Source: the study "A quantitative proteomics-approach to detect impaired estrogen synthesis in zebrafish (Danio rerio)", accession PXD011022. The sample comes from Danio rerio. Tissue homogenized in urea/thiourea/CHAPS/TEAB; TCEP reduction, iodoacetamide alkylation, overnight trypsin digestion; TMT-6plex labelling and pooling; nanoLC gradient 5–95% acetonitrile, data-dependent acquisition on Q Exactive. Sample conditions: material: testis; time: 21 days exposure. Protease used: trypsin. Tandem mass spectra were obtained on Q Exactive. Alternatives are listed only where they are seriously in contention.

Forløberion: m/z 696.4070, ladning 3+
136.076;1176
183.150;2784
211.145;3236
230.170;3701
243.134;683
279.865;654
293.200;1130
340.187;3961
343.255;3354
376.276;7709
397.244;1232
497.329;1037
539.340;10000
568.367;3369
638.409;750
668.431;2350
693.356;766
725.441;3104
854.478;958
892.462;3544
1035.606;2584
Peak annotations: 136.076 -> imm Y, 183.150 -> internal PL-CO, 211.145 -> internal PL, 230.170 -> whole tag, 243.134 -> internal LE, 340.187 -> internal PLE, 343.255 -> b1, 376.276 -> y1, 497.329 -> b3, 539.340 -> y2, 568.367 -> b4, 638.409 -> y3, 725.441 -> y4, 854.478 -> y5, 1035.606 -> b8
Putative IDs:
  [TMT6plex]-LPGAQPLEVVESVYK[TMT6plex] - 99%
Elemental formula: C91[13C]8H161N19[15N]2O27; Precursor error: -4.2 ppm; Cleavages seen: 9 of 14; Taxon: Danio rerio; Order not shown by the fragments: P2-G3, Q5-E8